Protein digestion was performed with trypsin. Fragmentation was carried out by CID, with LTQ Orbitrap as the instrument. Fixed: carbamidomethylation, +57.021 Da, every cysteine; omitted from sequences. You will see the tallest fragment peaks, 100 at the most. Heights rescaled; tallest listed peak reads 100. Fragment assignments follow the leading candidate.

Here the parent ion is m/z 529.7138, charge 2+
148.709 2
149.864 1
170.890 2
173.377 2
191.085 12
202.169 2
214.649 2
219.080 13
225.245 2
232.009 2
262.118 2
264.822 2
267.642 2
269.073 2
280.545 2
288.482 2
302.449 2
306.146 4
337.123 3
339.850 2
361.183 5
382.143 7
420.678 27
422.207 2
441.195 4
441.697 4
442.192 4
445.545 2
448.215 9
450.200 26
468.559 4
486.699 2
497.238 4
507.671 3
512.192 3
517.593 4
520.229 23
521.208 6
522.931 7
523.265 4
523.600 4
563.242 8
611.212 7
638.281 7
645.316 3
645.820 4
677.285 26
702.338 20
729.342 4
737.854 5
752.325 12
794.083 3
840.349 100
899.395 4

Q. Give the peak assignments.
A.
ion	m/z
y(3)	361.183
y(4)	448.215
y(5)	563.242
y(6)	677.285
y(7)	840.349
y(7)++	420.678
b(2)	219.080
b(3)	382.143
b(5)	611.212
a(2)	191.085

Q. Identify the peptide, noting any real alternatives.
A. SMYNDSGER - secure